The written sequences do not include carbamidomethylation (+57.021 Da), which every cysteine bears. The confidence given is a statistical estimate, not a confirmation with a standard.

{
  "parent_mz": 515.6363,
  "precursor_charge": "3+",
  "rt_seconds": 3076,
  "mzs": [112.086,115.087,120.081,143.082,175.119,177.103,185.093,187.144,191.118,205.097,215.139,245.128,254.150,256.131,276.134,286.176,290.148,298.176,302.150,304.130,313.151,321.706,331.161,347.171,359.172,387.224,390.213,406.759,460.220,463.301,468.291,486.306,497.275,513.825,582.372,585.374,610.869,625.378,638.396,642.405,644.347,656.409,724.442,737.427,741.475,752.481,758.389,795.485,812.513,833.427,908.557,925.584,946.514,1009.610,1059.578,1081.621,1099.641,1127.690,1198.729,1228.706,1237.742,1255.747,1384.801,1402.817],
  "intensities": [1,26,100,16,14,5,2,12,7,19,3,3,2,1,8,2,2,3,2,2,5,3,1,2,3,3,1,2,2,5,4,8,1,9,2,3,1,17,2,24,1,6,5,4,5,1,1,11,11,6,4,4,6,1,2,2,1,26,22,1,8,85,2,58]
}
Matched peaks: 175.119 y1 | 642.405 y5 | 321.706 y5(2+) | 741.475 y6 | 812.513 y7 | 406.759 y7(2+) | 463.301 y8(2+) | 513.825 y9(2+) | 1127.690 y10 | 1198.729 y11 | 1255.747 y12 | 1402.817 y13 | 737.427 y14(2+) | 143.082 b2 | 290.148 b3 | 347.171 b4 | 625.378 y5-NH3 | 724.442 y6-NH3 | 795.485 y7-NH3 | 1009.610 y9-NH3 | 1237.742 y12-H2O | 1384.801 y13-H2O | 115.087 a2 | 177.103 internal-FG-CO | 187.144 internal-TI-CO | 205.097 internal-FG | 215.139 internal-TI | 276.134 internal-AFG | 286.176 internal-TIA | 298.176 internal-VPT | 331.161 internal-GATT | 387.224 internal-ATTI | 468.291 internal-PTLR | 112.086 imm(R-NH3) | 120.081 imm(F)
Best match: AAFGATTIAVPTLRR 99%
Modified residues: none | Molecular formula: C69H117N21O19 | Calculated monoisotopic mass: 1543.8835 Da | Error: +2.3 ppm | Matched intensity: 86% | Backbone bonds with an ion: 11 of 14 | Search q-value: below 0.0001 | Order not shown by the fragments: P11-R14

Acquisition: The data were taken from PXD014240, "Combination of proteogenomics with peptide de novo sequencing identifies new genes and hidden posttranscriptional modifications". The sample is from Sordaria macrospora. Peptides were produced with trypsin as the protease.